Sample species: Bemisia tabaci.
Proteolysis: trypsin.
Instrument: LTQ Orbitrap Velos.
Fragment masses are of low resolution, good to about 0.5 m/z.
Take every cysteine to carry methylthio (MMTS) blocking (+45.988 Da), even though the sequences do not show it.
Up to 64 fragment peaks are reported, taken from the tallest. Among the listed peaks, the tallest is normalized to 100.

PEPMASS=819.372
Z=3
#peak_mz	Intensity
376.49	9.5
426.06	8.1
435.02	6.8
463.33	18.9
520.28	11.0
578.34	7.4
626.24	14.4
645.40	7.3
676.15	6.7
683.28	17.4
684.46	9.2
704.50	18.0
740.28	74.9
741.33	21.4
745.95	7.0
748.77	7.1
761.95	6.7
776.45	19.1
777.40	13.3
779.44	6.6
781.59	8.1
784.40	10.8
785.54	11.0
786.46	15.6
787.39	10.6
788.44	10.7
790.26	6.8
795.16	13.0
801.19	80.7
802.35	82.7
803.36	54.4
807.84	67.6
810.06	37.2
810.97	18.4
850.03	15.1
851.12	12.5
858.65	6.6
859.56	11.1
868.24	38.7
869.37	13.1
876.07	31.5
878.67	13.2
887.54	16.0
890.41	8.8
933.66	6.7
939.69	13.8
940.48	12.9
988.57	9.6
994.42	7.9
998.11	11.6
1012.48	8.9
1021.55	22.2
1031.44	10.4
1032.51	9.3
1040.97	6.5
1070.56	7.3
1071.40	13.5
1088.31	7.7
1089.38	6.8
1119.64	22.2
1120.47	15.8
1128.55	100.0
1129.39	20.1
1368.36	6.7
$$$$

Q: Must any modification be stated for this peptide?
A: No, none.

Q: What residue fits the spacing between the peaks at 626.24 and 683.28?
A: Spacing 57.04 -> glycine (G), residue mass 57.02.

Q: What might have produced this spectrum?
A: TVDVYKPYSNGGSGYQGGYSGGSR, 0.99

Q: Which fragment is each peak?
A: 463.33: y5 | 578.34: b5 | 626.24: y6 | 645.40: y14^2+ | 683.28: y7 | 684.46: y7 isotope | 704.50: b14-H2O^2+ | 740.28: y8 | 741.33: y8 isotope | 745.95: y16^2+ | 795.16: b15^2+ | 850.03: b16-H2O^2+ | 868.24: y9 | 869.37: y9 isotope | 876.07: y18^2+ | 887.54: b17^2+ | 988.57: b19-H2O^2+ | 1012.48: y20-H2O^2+ | 1021.55: y20^2+ | 1031.44: y10 | 1040.97: b20^2+ | 1070.56: y11-H2O | 1071.40: y11-NH3 or y21^2+ | 1088.31: y11 | 1089.38: y11 isotope | 1119.64: y22-H2O^2+ | 1128.55: y22^2+